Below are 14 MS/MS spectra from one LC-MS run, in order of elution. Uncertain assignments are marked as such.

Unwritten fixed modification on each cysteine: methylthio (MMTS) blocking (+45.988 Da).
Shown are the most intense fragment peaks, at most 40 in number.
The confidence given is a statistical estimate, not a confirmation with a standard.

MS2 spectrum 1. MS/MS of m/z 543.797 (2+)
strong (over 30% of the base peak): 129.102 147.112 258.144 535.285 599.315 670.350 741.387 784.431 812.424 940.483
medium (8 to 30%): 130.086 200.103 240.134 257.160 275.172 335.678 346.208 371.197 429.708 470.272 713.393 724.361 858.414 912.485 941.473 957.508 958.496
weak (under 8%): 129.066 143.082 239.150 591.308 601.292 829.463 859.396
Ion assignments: y1 = 147.112, y2 = 275.172, y3 = 346.208, b4 = 470.272, b5 = 599.315, b6 = 670.350, b6++ = 335.678, b7 = 741.387, b7++ = 371.197, b8 = 812.424, b9 = 940.483, y1-H2O = 129.102, y1-NH3 = 130.086, y2-H2O = 257.160, y2-NH3 = 258.144, y9-H2O = 912.485, b7-NH3 = 724.361, a7 = 713.393, a8 = 784.431, p-NH3++ = 535.285, int AA = 143.082, int AQ = 200.103
Likeliest peptide: RIAEEAAAQK
Match probability: 0.95
Molecular formula: C45H79N15O16; Bond coverage: 6 of 9; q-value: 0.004

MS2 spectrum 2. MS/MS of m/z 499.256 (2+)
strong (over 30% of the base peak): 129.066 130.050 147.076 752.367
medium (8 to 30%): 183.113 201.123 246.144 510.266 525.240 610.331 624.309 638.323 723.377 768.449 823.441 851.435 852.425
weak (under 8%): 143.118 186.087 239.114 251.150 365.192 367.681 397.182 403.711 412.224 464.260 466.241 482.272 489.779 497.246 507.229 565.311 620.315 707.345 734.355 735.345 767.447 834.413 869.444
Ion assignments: -
Likeliest peptide: no peptide assigned

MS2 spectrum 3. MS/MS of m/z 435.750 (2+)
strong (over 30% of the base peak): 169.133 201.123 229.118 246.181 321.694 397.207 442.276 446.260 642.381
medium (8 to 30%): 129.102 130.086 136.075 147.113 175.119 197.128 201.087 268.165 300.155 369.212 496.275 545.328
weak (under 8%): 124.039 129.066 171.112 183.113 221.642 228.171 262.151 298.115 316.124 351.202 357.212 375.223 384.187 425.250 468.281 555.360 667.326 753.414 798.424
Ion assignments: y1 = 147.113, y2 = 246.181, y3 = 375.223, y4 = 446.260, y5 = 545.328, y6 = 642.381, y6++ = 321.694, b2 = 229.118, b5 = 496.275, y1-H2O = 129.102, y1-NH3 = 130.086, y2-H2O = 228.171, y3-H2O = 357.212, y7-H2O = 753.414, a2 = 201.123, a5 = 468.281, int PV-CO = 169.133, int VA = 171.112, int PV = 197.128, int AE = 201.087, int PVA = 268.165, int VAE = 300.155, int EPVA = 397.207
Likeliest peptide: VEPVAEVK
Match probability: 0.98
Molecular formula: C39H67N9O13; Bond coverage: 6 of 7; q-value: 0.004

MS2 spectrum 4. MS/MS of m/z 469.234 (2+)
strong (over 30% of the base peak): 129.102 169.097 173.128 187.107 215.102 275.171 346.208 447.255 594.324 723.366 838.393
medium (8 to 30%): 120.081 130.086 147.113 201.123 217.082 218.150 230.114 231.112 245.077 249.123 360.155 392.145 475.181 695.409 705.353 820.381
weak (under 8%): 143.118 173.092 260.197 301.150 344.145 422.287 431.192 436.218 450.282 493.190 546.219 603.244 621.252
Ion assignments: y1 = 147.113, y2 = 218.150, y5 = 447.255, y6 = 594.324, y7 = 723.366, y8 = 838.393, b2 = 215.102, b3 = 344.145, y1-H2O = 129.102, y1-NH3 = 130.086, y2-NH3 = 201.123, y7-H2O = 705.353, y8-H2O = 820.381, a2 = 187.107, int DE-CO = 217.082, int SAA = 230.114, int DE = 245.077, int SAAA = 301.150, int DEF = 392.145, imm F = 120.081
Likeliest peptide: VDEFSAAAK
Match probability: 0.98
Molecular formula: C41H64N10O15; Bond coverage: 6 of 8; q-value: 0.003

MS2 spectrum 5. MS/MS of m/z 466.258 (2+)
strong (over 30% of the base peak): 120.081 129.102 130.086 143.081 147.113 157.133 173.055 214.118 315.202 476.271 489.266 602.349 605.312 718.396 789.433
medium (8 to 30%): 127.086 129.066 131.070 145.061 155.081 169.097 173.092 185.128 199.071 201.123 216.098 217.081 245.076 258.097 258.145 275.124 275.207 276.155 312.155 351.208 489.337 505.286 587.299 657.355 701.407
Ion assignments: y1 = 147.113, y3 = 315.202, y5 = 489.266, y6 = 602.349, b2 = 217.081, y1-H2O = 129.102, y1-NH3 = 130.086, y2-NH3 = 201.123, b2-H2O = 199.071, b3-H2O = 312.155
Likeliest peptide: ESLLSSPAK
Match probability: 0.95
Molecular formula: C40H70N10O15; Bond coverage: 5 of 8; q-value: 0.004

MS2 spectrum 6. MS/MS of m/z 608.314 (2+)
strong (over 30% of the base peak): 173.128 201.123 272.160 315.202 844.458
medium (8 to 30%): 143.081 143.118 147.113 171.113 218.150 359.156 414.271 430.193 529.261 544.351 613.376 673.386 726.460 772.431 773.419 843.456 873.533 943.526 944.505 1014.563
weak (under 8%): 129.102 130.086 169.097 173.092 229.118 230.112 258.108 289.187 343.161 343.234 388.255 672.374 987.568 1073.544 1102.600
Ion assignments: -
Likeliest peptide: no confident match

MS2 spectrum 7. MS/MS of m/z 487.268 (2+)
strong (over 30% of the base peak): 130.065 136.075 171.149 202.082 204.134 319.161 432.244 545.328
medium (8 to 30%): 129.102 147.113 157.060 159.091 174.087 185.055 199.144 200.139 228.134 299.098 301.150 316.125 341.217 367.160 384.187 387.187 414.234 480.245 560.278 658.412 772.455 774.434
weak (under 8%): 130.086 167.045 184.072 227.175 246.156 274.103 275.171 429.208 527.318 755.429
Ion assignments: -
Likeliest peptide: unassigned

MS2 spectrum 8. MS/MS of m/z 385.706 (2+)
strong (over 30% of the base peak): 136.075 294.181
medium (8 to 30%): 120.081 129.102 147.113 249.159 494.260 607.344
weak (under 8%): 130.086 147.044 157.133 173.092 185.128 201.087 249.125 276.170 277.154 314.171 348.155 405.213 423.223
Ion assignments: -
Likeliest peptide: none found

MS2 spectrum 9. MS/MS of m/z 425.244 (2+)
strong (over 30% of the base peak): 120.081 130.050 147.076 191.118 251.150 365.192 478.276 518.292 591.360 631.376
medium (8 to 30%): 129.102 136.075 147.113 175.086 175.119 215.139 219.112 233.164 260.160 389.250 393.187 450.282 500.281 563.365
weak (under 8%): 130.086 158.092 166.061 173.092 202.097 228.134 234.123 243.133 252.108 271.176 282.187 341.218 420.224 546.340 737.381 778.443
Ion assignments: y1 = 175.119, y3 = 389.250, y4 = 518.292, y5 = 631.376, y6 = 778.443, b2 = 219.112, y1-NH3 = 158.092, y2-NH3 = 271.176, y4-H2O = 500.281, a2 = 191.118, int TI = 215.139, int IE = 243.133, imm F = 120.081
Likeliest peptide: AFIETIR
Match probability: 0.95
Molecular formula: C39H64N10O11; Bond coverage: 5 of 6; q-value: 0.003

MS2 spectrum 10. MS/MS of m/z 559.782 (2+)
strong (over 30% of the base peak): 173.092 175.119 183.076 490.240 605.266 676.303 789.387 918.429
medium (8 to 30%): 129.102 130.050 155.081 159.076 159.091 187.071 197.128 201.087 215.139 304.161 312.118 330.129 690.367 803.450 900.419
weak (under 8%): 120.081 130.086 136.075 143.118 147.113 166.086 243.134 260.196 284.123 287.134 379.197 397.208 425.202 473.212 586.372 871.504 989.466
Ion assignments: y1 = 147.113, y2 = 260.196, y6 = 690.367, y7 = 803.450, b2 = 187.071, y1-H2O = 129.102, y1-NH3 = 130.086, a2 = 159.076
Likeliest peptide: DAELDESVLK
Match probability: 0.80
Lower-ranked matches: DAEDTVDIIK [0.10]

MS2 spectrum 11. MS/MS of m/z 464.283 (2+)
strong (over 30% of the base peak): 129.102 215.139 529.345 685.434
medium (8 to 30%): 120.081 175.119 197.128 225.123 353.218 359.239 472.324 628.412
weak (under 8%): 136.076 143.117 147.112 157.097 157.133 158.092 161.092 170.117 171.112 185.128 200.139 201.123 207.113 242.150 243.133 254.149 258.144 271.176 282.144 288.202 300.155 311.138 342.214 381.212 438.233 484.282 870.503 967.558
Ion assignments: y1 = 175.119, y2 = 288.202, y3 = 359.239, y4 = 472.324, y5 = 529.345, b2 = 215.139, y1-NH3 = 158.092, y2-NH3 = 271.176, y3-NH3 = 342.214, b2-H2O = 197.128, b4-H2O = 381.212, b5-H2O = 438.233, int GL-CO = 143.117, int LA-CO = 157.133, int GL = 171.112, int LA = 185.128, int GLA = 242.150, int SGL = 258.144
Likeliest peptide: LTPSGLALR
Match probability: 0.95
Molecular formula: C41H74N12O12; Bond coverage: 6 of 8; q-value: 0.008

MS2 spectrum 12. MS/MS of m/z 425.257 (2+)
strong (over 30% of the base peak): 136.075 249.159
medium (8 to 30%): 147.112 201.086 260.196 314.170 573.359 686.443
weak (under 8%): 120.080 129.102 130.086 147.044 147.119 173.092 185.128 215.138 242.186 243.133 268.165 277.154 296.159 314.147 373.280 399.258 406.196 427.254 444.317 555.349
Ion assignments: y1 = 147.112, y2 = 260.196, y3 = 373.280, y4 = 444.317, y5 = 573.359, y6 = 686.443, b2 = 277.154, b3 = 406.196, y1-H2O = 129.102, y1-NH3 = 130.086, y2-H2O = 242.186, y5-H2O = 555.349, a2 = 249.159, int EA-CO = 173.092, int AL = 185.128, int EA = 201.086, int LE-CO = 215.138, int LE = 243.133, int LEA-H2O = 296.159, int LEA = 314.170, int LEAL = 427.254, imm Y = 136.075
Likeliest peptide: YLEALLK
Match probability: 0.95
Molecular formula: C41H68N8O11; Bond coverage: 6 of 6; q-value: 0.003

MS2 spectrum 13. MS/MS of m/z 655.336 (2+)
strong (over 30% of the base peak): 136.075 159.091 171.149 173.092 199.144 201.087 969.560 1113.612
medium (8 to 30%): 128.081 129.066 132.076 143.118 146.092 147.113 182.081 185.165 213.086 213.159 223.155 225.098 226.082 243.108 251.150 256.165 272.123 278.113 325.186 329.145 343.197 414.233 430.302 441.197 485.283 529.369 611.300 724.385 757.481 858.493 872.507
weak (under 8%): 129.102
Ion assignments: -
Likeliest peptide: no peptide assigned

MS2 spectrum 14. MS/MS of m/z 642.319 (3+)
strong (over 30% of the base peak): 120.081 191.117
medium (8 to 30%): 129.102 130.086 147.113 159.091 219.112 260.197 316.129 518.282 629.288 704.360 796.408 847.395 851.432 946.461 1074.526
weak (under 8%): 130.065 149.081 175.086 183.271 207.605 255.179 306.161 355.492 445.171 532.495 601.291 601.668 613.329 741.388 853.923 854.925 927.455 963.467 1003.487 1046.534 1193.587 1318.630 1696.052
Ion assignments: y1 = 147.113, y2 = 260.197, y4 = 518.282, y5 = 704.360, y6 = 851.432, y12++ = 796.408, y13++ = 853.923, y14++ = 927.455, b2 = 219.112, b7 = 847.395, b8 = 946.461, b9 = 1074.526, y1-H2O = 129.102, y1-NH3 = 130.086, b3-H2O = 316.129, a2 = 191.117, int WEE = 445.171, imm F = 120.081, imm W = 159.091
Likeliest peptide: AFDIRDEVQFWEELK
Match probability: 0.99
Molecular formula: C89H129N21O27; Bond coverage: 10 of 14; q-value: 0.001

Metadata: This sample is of Marchantia polymorpha origin. Protease: trypsin. Peptides were fragmented with HCD and the spectra were recorded on Orbitrap Exploris 480.